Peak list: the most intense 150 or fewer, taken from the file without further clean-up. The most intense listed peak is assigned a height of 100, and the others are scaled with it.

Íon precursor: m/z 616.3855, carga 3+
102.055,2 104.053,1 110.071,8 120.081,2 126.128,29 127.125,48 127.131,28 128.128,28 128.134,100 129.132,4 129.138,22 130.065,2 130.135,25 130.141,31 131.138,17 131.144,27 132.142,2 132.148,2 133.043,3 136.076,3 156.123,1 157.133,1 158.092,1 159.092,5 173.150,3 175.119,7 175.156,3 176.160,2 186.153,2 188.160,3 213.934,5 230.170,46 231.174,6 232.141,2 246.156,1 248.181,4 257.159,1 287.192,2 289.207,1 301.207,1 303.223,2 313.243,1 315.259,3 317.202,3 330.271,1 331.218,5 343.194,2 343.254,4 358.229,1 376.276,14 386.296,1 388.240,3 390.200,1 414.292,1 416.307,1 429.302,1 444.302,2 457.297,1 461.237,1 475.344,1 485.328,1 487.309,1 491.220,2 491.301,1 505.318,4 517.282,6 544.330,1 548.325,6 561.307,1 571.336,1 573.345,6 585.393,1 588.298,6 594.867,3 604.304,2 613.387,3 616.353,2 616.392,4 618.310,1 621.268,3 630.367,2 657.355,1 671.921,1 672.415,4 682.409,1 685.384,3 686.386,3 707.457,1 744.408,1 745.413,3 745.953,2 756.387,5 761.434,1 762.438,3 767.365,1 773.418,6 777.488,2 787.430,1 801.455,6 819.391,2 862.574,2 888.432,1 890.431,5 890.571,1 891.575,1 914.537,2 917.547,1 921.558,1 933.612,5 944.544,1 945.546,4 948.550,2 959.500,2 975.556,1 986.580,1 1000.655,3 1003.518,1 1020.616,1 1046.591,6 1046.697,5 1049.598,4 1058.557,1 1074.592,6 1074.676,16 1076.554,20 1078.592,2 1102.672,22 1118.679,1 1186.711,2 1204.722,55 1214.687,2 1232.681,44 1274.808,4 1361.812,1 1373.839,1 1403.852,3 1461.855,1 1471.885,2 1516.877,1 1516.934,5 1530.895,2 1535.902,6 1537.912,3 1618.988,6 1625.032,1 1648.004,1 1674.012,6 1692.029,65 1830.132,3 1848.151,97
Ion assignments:
* 128.134 = reporter
* 127.125 = reporter
* 230.170 = cleaved tag
* 130.141 = reporter
* 126.128 = reporter
* 128.128 = reporter
* 127.131 = reporter
* 131.144 = reporter
* 130.135 = reporter
* 129.138 = reporter
* 131.138 = reporter
* 376.276 = y1
* 231.174 = cleaved tag 13C
* 573.345 = b3
* 801.455 = b5
* 331.218 = b1
* 1046.697 = y5
* 1516.934 = y9
* 933.612 = y4
* 1274.808 = y7
* 129.132 = reporter
* 672.415 = b4
* 505.318 = y2
* 1403.852 = y8
* 1471.885 = b9
* 862.574 = y3
* 914.537 = b6
* 444.302 = b2
* 303.223 = a1
* 102.055 = imm E
* 132.148 = reporter 13C
* 132.142 = reporter 13C
* 671.921 = b8 2+
* 487.309 = y2-H2O
* 416.307 = a2
Suggested sequence: [TMT6plex]-TLEVEIAK[TMT6plex]EK[TMT6plex]
Match confidence: high
Chemical formula: C75[13C]12H150N15[15N]3O24; Theoretical neutral mass: 1846.1384 Da; Error: -2.0 ppm; Bond coverage: 9 of 9; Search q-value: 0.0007; Protein match: Plasmalemma vesicle-associated protein (PLVAP, Q9BX97); Protein positions: 167-176; Species: Homo sapiens; Stretches of unproven order: none

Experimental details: The sample material stems from Homo sapiens. Conditions of this sample: material: esophageal biopsy; multiplexed: Barrett's esophagus, paired adjacent normal and non-Barrett's control biopsies. Proteolysis: trypsin. Measurements were performed with Q Exactive HF-X as the instrument. Multiply charged fragments may be listed at their singly charged m/z, since the data were charge-deconvoluted.